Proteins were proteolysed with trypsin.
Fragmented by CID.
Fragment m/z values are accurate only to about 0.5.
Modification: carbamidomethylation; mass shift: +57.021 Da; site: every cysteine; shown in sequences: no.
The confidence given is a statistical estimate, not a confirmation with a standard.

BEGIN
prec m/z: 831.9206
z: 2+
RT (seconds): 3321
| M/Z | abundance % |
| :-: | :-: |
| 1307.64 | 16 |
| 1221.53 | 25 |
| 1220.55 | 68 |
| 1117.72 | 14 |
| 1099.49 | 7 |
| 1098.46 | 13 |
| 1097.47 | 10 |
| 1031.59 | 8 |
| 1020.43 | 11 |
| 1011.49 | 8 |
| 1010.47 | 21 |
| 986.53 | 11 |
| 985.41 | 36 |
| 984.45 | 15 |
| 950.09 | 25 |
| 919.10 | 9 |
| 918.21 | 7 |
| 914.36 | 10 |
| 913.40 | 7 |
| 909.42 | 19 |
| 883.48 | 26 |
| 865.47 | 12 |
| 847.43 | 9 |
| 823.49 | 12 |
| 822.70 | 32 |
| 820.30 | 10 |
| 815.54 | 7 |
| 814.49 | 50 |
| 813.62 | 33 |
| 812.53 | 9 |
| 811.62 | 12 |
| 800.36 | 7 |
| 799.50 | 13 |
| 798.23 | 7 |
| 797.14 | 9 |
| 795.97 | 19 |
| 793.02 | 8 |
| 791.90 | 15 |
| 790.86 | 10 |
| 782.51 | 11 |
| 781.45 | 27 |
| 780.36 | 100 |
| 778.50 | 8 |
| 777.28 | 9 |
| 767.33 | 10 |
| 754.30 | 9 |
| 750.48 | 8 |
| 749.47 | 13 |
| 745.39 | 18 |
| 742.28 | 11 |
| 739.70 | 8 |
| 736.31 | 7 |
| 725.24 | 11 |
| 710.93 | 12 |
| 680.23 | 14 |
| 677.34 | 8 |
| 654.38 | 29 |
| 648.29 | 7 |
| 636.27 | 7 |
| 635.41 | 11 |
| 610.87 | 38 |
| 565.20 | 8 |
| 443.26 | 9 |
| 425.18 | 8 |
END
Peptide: ELLSPLTEPGNSYSR
Confidence: 0.99
Mods: none | Molecular formula: C72H115N19O26 | Monoisotopic mass: 1661.8261 Da | Error: +0.3 ppm | Matched intensity: 46% | Observed mass: 1661.827 Da
Annotation: 425.18 -> y(3); 443.26 -> b(4); 610.87 -> y(11)^2; 635.41 -> b(6)-18; 654.38 -> y(12)^2; 710.93 -> y(13)^2; 736.31 -> b(7)-18; 754.30 -> b(7); 780.36 -> y(7); 781.45 -> y(7) M+1; 822.70 -> precursor-18^2; 865.47 -> b(8)-18; 883.48 -> b(8); 909.42 -> y(8); 1010.47 -> y(9); 1011.49 -> y(9) M+1; 1220.55 -> y(11); 1221.53 -> y(11) M+1; 1307.64 -> y(12)